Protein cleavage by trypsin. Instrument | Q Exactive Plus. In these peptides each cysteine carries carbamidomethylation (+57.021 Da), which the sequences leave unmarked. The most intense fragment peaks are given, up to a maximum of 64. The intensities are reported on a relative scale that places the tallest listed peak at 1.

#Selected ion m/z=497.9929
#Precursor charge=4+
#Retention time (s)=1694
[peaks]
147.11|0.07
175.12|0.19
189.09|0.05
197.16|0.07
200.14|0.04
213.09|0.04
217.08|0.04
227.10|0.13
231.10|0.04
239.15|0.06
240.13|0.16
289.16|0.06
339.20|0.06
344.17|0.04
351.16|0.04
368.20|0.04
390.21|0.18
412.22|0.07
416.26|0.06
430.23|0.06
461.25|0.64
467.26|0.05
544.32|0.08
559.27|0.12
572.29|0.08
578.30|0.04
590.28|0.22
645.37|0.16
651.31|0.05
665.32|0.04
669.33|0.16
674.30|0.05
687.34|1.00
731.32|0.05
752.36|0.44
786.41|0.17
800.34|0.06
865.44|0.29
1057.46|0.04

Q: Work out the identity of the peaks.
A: y1+ = 175.12, SE-CO internal = 189.09, b2+ = 200.14, TE-H2O internal = 213.09, SE internal = 217.08, PE internal = 227.10, TE internal = 231.10, y2+ = 289.16, y6++ = 344.17, y3+ = 390.21, b4-H2O+ = 412.22, b4+ = 430.23, y4+ = 461.25, b5+ = 559.27, y5+ = 590.28, y6-H2O+ = 669.33, b6+ = 674.30, y6+ = 687.34, b7+ = 731.32, y7+ = 786.41, b8-H2O+ = 800.34

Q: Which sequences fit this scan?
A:
  KATEEDGSEQKVPEATNR (firm, 99%)